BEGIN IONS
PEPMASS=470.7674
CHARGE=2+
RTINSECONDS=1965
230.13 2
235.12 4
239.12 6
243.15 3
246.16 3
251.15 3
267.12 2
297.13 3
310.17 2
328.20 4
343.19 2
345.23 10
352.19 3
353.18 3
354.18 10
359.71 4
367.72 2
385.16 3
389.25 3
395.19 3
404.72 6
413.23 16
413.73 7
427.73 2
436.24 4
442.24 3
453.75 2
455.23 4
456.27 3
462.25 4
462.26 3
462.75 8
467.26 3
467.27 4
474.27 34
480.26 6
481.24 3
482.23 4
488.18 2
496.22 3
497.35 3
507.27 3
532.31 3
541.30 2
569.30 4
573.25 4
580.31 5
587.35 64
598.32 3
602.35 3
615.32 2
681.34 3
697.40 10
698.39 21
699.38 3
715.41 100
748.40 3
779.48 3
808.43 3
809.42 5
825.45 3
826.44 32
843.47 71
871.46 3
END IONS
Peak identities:
- 246.16: y2
- 328.20: y3-17
- 345.23: y3
- 354.18: b3
- 413.23: y7-18^2
- 413.73: y7-17^2
- 462.25: parent-17^2
- 467.26: b4
- 474.27: y4
- 587.35: y5
- 697.40: y6-18
- 698.39: y6-17
- 715.41: y6
- 748.40: b7-18
- 825.45: y7-18
- 826.44: y7-17
- 843.47: y7
Rank 1: PQQIEVAR
Estimated probability: 0.99
Mods: none | Elemental formula: C40H69N13O13 | Theoretical neutral mass: 939.5138 Da | Taxon: Homo sapiens | Peptide ends: one end was not made by the enzyme

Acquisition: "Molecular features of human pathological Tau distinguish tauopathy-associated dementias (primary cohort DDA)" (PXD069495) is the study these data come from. The origin of the sample is Homo sapiens. Recorded for this sample: material: cerebral cortex; clinical group: chronic traumatic encephalopathy; extract: sarkosyl-insoluble fraction. The enzyme used for digestion was trypsin. The peptides were measured on timsTOF Pro.